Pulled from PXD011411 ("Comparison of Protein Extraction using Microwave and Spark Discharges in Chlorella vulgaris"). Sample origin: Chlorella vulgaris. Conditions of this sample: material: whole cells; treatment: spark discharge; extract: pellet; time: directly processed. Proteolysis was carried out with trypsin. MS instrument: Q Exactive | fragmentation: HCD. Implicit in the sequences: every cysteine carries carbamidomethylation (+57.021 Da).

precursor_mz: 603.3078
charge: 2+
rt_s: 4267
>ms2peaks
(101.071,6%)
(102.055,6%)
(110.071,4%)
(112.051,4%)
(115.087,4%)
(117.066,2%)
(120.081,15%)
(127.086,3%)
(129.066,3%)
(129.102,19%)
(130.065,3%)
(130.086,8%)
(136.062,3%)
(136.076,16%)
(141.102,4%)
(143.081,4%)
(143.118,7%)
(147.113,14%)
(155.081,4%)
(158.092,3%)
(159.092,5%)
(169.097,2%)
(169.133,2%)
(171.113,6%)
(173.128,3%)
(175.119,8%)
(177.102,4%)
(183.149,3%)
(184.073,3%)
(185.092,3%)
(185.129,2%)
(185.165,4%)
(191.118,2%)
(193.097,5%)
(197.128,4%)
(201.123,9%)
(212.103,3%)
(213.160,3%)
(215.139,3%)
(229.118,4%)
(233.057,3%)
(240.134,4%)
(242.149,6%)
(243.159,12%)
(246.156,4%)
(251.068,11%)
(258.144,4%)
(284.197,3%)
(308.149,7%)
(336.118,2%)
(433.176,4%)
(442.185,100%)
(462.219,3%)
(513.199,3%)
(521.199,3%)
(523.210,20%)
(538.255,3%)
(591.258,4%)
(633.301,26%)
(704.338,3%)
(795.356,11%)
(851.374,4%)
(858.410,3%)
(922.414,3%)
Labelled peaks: 102.055: immonium E, 129.102: y1-H2O+, 130.086: y1-NH3+, 143.118: a2+, 147.113: y1+, 171.113: b2+, 258.144: y2-H2O+, 284.197: b3+, 462.219: y4+, 538.255: y10-NH3++, 591.258: y5+, 704.338: y6+, 851.374: y7+, 922.414: y8+
Peptide call: IGLAM[Oxidation]IEDAEK
Estimated confidence: 90%
Calculated mass: 1204.6009 Da
Precursor mass error: +0.1 ppm
Bonds covered: 7 of 10
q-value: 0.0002
Taxon: Chlorella vulgaris
Neutral mass: 1204.601 Da
Order taken from the database: I1-G2, D8-E10